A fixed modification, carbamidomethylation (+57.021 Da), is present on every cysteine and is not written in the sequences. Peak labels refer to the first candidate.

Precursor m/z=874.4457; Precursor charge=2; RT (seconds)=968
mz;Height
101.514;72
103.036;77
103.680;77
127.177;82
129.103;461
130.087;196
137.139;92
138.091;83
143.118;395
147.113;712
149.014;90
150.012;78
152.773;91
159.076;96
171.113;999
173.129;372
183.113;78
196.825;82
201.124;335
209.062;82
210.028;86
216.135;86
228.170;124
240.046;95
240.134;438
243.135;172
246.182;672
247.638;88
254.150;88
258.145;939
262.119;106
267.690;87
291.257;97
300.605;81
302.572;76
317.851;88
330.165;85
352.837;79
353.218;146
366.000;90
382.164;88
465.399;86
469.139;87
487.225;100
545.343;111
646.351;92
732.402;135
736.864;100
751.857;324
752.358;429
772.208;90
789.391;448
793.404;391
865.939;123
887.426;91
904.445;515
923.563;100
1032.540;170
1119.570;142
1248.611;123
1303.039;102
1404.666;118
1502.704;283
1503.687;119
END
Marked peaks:
y1: 147.113
y2: 246.182
y6: 732.402
y8: 904.445
y9: 1032.540
y10: 1119.570
y11: 1248.611
y14(2+): 789.391
b2: 171.113
b3: 258.145
b14: 1502.704
b14(2+): 751.857
y1-18: 129.103
y1-17: 130.087
y2-18: 228.170
y8-17: 887.426
y13-18(2+): 736.864
b3-18: 240.134
b4-18: 353.218
a2: 143.118
precursor-17(2+): 865.939
int. AS: 159.076
int. SL-28: 173.129
int. SL-18: 183.113
int. SL: 201.124
int. SK: 216.135
int. LE: 243.135
int. SLE: 330.165
int. DRSQ: 487.225
b14(2+) 13C: 752.358
Ranked matches:
- VASLEESKGDRSQDVK | 99%
Elemental formula: C71H122N22O29; Precursor mass error: +1.2 ppm; Share of listed intensity explained: 73%; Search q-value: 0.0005; Source protein: Cytoskeleton-associated protein 4 (Ckap4, Q8BMK4); Measured neutral mass: 1746.877 Da; Order not shown by the fragments: V1-A2, L4-E5, G9-D10, R11-D14

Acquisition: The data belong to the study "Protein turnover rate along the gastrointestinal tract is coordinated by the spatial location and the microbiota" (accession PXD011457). Source species: Mus musculus. Sample conditions: fraction: SAX fraction pH 11. Proteolytic enzyme: trypsin. The spectra were recorded with HCD fragmentation.